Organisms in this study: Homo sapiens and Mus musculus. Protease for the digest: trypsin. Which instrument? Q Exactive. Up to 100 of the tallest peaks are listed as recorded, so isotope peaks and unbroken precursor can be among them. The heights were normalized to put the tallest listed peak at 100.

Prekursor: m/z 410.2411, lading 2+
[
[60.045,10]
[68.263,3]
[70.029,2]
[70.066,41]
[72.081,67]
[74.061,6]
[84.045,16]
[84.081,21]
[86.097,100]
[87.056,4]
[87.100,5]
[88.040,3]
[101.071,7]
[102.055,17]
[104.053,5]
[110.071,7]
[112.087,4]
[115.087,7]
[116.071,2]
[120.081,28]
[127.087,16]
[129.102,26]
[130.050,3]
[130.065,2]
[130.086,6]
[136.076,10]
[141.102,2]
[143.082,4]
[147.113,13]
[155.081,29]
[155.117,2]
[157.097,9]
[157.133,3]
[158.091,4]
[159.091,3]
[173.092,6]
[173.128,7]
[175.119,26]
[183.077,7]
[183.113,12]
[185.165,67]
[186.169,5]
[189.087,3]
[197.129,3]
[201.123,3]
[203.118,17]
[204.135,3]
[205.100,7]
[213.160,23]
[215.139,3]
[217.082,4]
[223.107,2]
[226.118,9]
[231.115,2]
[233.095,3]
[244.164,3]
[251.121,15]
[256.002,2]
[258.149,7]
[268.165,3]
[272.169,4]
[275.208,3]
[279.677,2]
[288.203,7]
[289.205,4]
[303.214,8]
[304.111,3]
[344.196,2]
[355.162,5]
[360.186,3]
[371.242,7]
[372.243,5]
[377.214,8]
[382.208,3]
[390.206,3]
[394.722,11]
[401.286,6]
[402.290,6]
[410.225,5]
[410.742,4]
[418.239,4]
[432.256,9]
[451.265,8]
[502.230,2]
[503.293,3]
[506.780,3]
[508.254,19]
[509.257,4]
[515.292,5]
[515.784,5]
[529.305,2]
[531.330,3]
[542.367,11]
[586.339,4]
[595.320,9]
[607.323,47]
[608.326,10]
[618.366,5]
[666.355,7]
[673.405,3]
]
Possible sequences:
* VIVMTTR - 99%
Mass error: -0.9 ppm
Bonds covered: 4 of 6
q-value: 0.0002
Measured neutral mass: 818.468 Da
Annotation: 72.081 -> imm(V), 74.061 -> imm(T), 86.097 -> imm(L/I), 87.100 -> imm(L/I) isotope, 104.053 -> imm(M), 112.087 -> imm(R-NH3), 158.091 -> y(1)-NH3, 175.119 -> y(1), 185.165 -> a(2), 186.169 -> a(2) isotope, 213.160 -> b(2), 360.186 -> y(3)-NH3, 377.214 -> y(3), 508.254 -> y(4), 509.257 -> y(4) isotope, 607.323 -> y(5), 608.326 -> y(5) isotope
Probable second peptide in the scan: GPAYGLSR [z=2] - 155.081 -> b(2), 226.118 -> b(3), 432.256 -> y(4), 595.320 -> y(5), 666.355 -> y(6)